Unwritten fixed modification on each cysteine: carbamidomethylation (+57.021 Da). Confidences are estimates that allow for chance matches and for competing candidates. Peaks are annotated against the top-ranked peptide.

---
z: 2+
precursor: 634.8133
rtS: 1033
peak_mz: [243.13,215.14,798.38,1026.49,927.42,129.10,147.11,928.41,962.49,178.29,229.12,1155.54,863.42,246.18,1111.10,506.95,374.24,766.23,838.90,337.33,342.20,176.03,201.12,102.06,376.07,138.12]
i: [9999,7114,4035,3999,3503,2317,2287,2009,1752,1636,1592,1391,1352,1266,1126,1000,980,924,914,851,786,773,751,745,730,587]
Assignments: 147.11 y1 +K; 246.18 y2 +V; 374.24 y3 +Q; 798.38 y6 +NM[Oxidation]Y; 927.42 y7 +E; 1026.49 y8 +V; 1155.54 y9 +E; 243.13 b2 +LE; 342.20 b3 +V; 129.10 y1-H2O; 962.49 y8-CH4SO; 215.14 a2; 201.12 internal EV-CO; 229.12 internal EV; 102.06 imm(E)
Ranked matches: {"LEVENM[Oxidation]YQVK": "99%"}
Modifications: oxidation on M6; Chemical formula: C55H89N13O19S; Precursor error: +0.2 ppm

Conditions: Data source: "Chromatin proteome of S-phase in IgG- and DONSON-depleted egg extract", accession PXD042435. Derived from Xenopus laevis. Sample details: material: egg extract replicating chromatin; fraction: band 08. Cleaved with trypsin. The spectra were recorded on Orbitrap Fusion Lumos.